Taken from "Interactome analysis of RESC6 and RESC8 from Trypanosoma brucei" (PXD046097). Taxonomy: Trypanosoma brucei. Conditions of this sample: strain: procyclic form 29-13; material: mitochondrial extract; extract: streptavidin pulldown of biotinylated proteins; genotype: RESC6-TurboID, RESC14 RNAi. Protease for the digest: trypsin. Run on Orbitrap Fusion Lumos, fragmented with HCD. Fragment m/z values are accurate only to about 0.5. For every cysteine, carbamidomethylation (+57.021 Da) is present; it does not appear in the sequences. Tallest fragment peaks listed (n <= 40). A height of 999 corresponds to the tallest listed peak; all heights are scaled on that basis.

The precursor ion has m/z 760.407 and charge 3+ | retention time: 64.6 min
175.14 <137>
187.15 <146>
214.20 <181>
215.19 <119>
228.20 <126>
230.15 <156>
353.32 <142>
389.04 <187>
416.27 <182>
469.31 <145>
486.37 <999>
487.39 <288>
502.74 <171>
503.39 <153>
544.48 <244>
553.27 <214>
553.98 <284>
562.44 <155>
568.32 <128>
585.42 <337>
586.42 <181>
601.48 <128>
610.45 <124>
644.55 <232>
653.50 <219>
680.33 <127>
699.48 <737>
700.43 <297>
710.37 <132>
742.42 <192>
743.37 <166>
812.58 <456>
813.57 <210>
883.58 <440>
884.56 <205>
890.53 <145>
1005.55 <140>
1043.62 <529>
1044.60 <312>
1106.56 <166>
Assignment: QLCALHAIDTLCALNVPITR, very strong
Calculated mass: 2278.1926 Da
Share of listed intensity explained: 64%
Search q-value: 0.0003
Protein match: REH2 DRSM domain-containing protein (Tb11.0320, Q4FKH6)
Species: Trypanosoma brucei
Matched peaks:
m/z 175.14: y1
m/z 214.20: a2
m/z 469.31: y4-NH3
m/z 486.37: y4
m/z 487.39: y4 13C
m/z 562.44: b10(2+)
m/z 568.32: b5-H2O or y5-NH3
m/z 585.42: y5
m/z 680.33: y18(3+)
m/z 699.48: y6
m/z 700.43: y6 13C
m/z 812.58: y7
m/z 813.57: y7 13C
m/z 883.58: y8
m/z 884.56: y8 13C
m/z 890.53: b8-NH3
m/z 1005.55: b9-NH3
m/z 1043.62: y9
m/z 1044.60: y9 13C
m/z 1106.56: b10-NH3